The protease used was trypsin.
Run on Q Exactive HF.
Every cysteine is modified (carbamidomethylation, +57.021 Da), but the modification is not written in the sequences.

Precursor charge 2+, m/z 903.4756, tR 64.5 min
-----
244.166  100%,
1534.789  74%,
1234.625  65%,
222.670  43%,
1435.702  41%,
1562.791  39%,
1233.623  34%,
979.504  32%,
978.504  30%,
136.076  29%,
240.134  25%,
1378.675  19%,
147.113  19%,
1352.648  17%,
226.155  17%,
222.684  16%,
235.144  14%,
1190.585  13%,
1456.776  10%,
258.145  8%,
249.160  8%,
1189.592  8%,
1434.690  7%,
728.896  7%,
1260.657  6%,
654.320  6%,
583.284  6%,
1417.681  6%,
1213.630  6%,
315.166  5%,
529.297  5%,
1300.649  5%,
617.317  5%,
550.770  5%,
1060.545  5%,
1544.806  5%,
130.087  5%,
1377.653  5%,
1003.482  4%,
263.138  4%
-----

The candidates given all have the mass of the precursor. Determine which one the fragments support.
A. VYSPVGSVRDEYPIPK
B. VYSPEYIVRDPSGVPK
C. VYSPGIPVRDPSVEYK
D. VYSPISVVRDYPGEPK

A, which is VYSPVGSVRDEYPIPK.

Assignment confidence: 0.99
Peak assignments: 130.087 -> y1-NH3 | 136.076 -> immonium Y | 147.113 -> y1 | 226.155 -> y2-H2O | 235.144 -> a2 | 244.166 -> y2 | 263.138 -> b2 | 728.896 -> y13++ | 1060.545 -> b10 | 1189.592 -> b11 | 1260.657 -> y11 | 1352.648 -> b12 | 1456.776 -> y13 | 1534.789 -> a14 | 1562.791 -> b14